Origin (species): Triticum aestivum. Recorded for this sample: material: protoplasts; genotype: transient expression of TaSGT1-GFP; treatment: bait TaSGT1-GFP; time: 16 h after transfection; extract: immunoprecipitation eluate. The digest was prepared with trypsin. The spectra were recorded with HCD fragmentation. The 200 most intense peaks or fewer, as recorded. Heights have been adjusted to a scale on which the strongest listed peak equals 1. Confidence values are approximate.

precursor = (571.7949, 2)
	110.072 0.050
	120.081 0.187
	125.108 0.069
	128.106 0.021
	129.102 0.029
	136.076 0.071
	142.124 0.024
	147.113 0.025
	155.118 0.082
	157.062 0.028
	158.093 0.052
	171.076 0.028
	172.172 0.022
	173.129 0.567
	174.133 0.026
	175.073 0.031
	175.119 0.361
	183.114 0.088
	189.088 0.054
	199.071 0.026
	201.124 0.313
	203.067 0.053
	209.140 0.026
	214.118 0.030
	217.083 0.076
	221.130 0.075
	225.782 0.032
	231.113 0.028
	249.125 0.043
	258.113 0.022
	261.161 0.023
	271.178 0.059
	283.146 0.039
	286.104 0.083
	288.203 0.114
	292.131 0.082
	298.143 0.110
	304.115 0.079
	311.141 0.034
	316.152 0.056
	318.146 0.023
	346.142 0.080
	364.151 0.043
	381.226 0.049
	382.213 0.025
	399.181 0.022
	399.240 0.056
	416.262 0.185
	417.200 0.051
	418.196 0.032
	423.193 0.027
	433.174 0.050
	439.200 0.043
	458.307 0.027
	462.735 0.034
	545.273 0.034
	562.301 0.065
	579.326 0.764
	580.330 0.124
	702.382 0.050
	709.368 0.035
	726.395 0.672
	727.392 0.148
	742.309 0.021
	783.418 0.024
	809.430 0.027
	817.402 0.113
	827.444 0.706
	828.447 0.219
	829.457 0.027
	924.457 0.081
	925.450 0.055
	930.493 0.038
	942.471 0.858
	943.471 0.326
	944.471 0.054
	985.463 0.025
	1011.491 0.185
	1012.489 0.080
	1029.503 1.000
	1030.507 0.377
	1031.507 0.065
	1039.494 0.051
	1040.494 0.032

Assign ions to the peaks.
175.12 [y(1)], 288.20 [y(2)], 416.26 [y(3)], 579.33 [y(4)], 726.40 [y(5)], 827.44 [y(6)], 942.47 [y(7)], 1029.50 [y(8)], 201.12 [b(2)], 316.15 [b(3)], 417.20 [b(4)], 158.09 [y(1)-17], 271.18 [y(2)-17], 399.24 [y(3)-17], 562.30 [y(4)-17], 709.37 [y(5)-17], 809.43 [y(6)-18], 924.46 [y(7)-18], 462.74 [y(7)-18^2+], 1011.49 [y(8)-18], 183.11 [b(2)-18], 298.14 [b(3)-18], 173.13 [a(2)], 175.07 [SD-28 internal], 189.09 [DT-28 internal], 199.07 [DT-18 internal], 203.07 [SD internal], 217.08 [DT internal], 221.13 [TF-28 internal], 231.11 [TF-18 internal], 249.13 [TF internal], 283.15 [FY-28 internal], 286.10 [SDT-18 internal], 292.13 [YQ internal], 304.12 [SDT internal], 311.14 [FY internal], 346.14 [DTF-18 internal], 364.15 [DTF internal], 439.20 [FYQ internal], 120.08 [imm(F)], 136.08 [imm(Y)], 174.13 [a(2) iso1], 580.33 [y(4) iso1], 727.39 [y(5) iso1], 828.45 [y(6) iso1], 829.46 [y(6) iso2], 943.47 [y(7) iso1], 944.47 [y(7) iso2], 1012.49 [y(8)-18 iso1], 1030.51 [y(8) iso1], 1031.51 [y(8) iso2]

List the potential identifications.
  LSDTFYQIR (99%)

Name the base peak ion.
m/z 1029.503 is due to y(8), that is, the last 8 residues (SDTFYQIR), charge 1+.

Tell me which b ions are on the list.
b2, b3 and b4.